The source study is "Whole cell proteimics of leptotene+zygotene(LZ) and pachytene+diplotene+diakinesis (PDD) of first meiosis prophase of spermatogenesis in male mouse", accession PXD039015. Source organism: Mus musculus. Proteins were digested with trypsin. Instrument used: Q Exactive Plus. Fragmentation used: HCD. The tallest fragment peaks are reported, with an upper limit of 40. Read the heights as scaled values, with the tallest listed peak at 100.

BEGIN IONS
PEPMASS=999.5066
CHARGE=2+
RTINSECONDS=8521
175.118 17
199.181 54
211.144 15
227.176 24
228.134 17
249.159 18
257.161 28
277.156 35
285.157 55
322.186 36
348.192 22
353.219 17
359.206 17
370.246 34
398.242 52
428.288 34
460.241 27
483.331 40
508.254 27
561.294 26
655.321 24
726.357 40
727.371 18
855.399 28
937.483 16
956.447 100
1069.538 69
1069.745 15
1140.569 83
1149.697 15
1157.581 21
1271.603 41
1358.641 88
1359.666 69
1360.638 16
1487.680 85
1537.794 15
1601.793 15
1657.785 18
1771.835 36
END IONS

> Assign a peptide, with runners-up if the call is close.
#1 LLGGGIESMAITEAFGEFR (confidence 99%)

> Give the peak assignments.
  175.118 y1
  322.186 y2
  508.254 y4
  655.321 y5
  726.357 y6
  855.399 y7
  956.447 y8
  1069.538 y9
  1140.569 y10
  1271.603 y11
  1358.641 y12
  1487.680 y13
  1657.785 y15
  1771.835 y17
  227.176 b2
  398.242 b5
  199.181 a2
  370.246 a5
  228.134 internal-LGG
  285.157 internal-LGGG

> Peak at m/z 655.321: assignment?
m/z: 655.321 | Ion: y5 | Description: the last 5 residues (FGEFR), charge 1+

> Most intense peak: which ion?
m/z 956.447 is due to y8, that is, the last 8 residues (TEAFGEFR), charge 1+.